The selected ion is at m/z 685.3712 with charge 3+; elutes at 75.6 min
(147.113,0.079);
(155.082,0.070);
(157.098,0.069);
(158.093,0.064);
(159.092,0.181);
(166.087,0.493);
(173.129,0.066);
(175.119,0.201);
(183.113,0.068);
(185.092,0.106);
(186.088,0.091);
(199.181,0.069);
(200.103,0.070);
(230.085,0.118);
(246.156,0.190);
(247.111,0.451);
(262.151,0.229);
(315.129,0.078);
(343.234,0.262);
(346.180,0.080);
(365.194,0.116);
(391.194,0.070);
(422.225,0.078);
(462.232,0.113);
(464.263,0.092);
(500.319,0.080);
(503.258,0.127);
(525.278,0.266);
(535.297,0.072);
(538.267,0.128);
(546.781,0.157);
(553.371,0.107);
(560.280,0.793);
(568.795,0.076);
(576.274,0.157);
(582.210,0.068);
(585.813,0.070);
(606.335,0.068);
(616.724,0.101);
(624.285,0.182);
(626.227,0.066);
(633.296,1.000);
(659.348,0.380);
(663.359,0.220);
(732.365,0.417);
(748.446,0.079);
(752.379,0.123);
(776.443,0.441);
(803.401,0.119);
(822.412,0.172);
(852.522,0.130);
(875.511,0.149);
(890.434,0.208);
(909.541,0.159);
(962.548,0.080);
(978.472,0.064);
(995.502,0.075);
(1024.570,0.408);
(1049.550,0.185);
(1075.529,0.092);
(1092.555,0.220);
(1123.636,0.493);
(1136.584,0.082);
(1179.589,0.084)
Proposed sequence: LNHVAAGLVSPSLK(+43.01)SDTSSK (confidence 0.35)
Observed mass: 2053.092 Da
Peak labels:
147.113 → y1
200.103 → AAG internal
365.194 → b3
422.225 → y4
464.263 → b4
535.297 → b5
538.267 → y10-NH3^2
546.781 → y10^2
606.335 → b6
624.285 → y6
663.359 → b7
748.446 → a8
776.443 → b8
875.511 → b9
962.548 → b10
978.472 → y9-NH3
995.502 → y9
1075.529 → y10-NH3
1092.555 → y10
1179.589 → y11

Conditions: The biological material was derived from Homo sapiens. UV crosslinking (600 mJ/cm2), lysis, biotinylated 90-mer DNA probe capture of target RNA on streptavidin beads, tryptic digestion; nanoLC C18 120 min gradient on Q Exactive HF, top-20 DDA; Proteome Discoverer 2.2. Sample details: strain: SH-SY5Y; material: cells; genotype: stably expressing Tau minigene; treatment: GAPDH mRNA probe pull-down (control); extract: RNA antisense purification after UV crosslinking. Digestion was done with trypsin. For these measurements the instrument was Q Exactive HF and fragmentation was done by HCD.